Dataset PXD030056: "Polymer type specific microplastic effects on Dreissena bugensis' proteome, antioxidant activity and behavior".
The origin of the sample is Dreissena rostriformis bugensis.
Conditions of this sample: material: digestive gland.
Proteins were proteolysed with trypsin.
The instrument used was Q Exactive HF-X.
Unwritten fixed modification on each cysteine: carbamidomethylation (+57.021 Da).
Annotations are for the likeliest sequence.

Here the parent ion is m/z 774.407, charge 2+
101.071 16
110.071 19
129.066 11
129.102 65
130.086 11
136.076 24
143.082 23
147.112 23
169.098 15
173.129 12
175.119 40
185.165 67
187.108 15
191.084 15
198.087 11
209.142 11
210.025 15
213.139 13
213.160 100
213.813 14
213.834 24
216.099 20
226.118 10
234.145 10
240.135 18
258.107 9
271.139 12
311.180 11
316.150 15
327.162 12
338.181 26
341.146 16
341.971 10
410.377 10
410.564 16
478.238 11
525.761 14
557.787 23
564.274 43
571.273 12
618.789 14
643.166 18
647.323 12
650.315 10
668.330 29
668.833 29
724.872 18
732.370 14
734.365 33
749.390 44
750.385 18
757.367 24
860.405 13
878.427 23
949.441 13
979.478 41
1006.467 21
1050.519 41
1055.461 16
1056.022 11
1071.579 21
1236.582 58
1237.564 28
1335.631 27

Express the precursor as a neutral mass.
(m/z − 1.00728) × 2 = 1546.799 Da.

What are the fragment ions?
Y immonium 136.076, y1 175.119, a2 185.165, b2 213.160, int GEA 258.107, y2 338.181, y9^2+ 525.761, y4 564.274, y11^2+ 618.789, y12^2+ 668.330, y12^2+ isotope 668.833, y13^2+ 724.872, y6-17 732.370, y6 749.390, y7 878.427, y8 979.478, y9 1050.519, y11 1236.582, y12 1335.631

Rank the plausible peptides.
1. VLVGEATEGKPEYR (99%)

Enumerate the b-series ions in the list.
b2.

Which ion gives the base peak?
m/z 213.160 is assigned as b2, that is, the first 2 residues (VL), charge 1+.

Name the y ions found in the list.
y1, y2, y4, y6, y7, y8, y9, y11, y12 and y13.